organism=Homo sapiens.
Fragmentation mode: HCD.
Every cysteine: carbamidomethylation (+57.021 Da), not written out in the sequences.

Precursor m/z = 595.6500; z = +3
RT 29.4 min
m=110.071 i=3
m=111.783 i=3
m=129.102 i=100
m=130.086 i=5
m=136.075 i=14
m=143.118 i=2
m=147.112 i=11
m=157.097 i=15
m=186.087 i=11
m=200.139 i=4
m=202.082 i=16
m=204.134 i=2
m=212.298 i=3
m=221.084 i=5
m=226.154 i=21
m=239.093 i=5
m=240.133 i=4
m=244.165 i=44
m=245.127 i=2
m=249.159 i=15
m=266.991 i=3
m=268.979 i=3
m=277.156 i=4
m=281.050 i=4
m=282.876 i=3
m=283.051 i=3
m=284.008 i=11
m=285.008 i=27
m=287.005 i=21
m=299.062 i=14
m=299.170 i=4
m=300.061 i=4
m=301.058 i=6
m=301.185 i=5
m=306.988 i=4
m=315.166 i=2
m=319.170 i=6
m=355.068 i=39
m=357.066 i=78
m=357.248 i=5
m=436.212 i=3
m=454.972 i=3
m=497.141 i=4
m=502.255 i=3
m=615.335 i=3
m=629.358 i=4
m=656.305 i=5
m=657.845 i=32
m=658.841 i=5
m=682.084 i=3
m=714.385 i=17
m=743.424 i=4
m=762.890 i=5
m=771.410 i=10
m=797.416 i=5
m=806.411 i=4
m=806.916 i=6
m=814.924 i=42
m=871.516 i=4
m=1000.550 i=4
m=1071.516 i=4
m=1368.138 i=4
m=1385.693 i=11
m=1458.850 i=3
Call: GVSNLGQEEKKEELPK
Posterior probability: 99%
Competing matches: none
Modified residues: none
Formula: C76H129N21O28
Monoisotopic mass: 1783.9316 Da
Precursor error: -1.9 ppm
Explained intensity: 50%
Bonds covered: 11 of 15
From protein: Nuclear pore complex protein Nup153 (NUP153, P49790)
Protein's organism: Homo sapiens
Residues the ladder does not order: G1-V2, G6-E8
Marked peaks: 129.102 a2, 130.086 y1-NH3, 147.112 y1, 157.097 b2, 186.087 int. GQ, 202.082 int. SN, 226.154 y2-H2O, 244.165 y2, 299.170 int. LGQ, 315.166 int. SNL, 357.248 y3, 615.335 y5, 657.845 y11++, 714.385 y12++, 743.424 y6, 771.410 y13++, 806.411 y14-NH3++, 806.916 y14-NH3++ M+1, 814.924 y14++, 871.516 y7, 1000.550 y8